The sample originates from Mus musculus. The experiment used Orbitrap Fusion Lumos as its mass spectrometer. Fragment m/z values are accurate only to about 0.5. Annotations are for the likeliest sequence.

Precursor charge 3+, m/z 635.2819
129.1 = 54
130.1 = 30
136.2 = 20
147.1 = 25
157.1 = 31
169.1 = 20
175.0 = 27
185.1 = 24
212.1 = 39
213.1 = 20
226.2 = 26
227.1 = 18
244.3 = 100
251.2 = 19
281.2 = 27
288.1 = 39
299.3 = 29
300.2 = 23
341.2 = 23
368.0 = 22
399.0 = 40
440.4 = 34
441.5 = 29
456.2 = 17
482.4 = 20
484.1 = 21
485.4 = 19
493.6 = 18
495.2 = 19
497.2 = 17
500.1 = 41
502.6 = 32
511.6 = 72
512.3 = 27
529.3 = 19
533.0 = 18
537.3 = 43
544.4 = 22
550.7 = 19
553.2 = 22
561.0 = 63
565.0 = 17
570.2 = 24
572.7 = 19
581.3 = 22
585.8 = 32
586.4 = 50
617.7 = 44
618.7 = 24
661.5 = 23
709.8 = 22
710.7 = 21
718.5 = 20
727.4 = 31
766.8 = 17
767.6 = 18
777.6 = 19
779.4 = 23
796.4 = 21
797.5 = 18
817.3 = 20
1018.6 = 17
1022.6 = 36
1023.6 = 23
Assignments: 147.1 y1, 244.3 y2, 727.4 y6, 561.0 y9 2+, 767.6 y13 2+, 485.4 b5, 129.1 y1-H2O, 226.2 y2-H2O, 796.4 y7-H3PO4, 399.0 y7-H3PO4 2+, 661.5 y12-H3PO4 2+, 718.5 y13-H3PO4 2+, 169.1 b2-H2O, 544.4 a6 or y14 3+
Putative peptide: VSSPNSPDPES[+79.9663]PKEEPK
Estimated probability: 99%
Monoisotopic mass: 1902.8248 Da; Intensity explained: 27%; Bonds covered: 6 of 16; Neutral mass: 1902.824 Da; Stretches of unproven order: V1-P4, S6-D8, P9-S11, P12-E15